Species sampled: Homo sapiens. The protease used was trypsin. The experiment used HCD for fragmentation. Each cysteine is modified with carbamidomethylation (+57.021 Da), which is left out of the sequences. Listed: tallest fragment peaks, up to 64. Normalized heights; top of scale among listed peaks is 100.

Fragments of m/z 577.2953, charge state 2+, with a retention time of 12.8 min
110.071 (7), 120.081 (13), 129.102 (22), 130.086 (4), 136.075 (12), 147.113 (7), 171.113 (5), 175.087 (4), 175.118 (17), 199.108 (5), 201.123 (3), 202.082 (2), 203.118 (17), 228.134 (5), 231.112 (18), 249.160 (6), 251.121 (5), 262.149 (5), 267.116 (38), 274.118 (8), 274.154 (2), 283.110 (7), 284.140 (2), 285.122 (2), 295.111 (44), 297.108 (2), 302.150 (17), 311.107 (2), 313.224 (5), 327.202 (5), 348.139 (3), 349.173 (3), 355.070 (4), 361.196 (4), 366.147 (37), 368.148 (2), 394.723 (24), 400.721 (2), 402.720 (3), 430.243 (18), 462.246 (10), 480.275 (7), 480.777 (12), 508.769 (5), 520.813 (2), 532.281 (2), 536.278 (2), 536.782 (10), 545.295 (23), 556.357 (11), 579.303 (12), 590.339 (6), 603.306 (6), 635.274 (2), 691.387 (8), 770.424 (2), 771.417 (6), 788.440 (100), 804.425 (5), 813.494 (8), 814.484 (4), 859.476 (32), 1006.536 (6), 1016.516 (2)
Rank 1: M(ox)FAPTKTWR (0.99)
PTMs: oxidation on M1
Theoretical neutral mass: 1152.5750 Da
Precursor mass error: +0.9 ppm
Share of listed intensity explained: 65%
Bonds covered: 8 of 8
From protein: Large ribosomal subunit protein uL4 (RPL4, P36578)
Observed mass: 1152.576 Da
Peak assignments:
175.118 → y1
361.196 → y2
462.246 → y3
590.339 → y4
691.387 → y5
788.440 → y6
394.723 → y6++
859.476 → y7
430.243 → y7++
1006.536 → y8
295.111 → b2
366.147 → b3
770.424 → y6-H2O
771.417 → y6-NH3
231.112 → b2-CH4SO
302.150 → b3-CH4SO
348.139 → b3-H2O
267.116 → a2
545.295 → precursor-CH4SO++
171.113 → internal PT-CO
199.108 → internal PT
327.202 → internal PTK
120.081 → imm F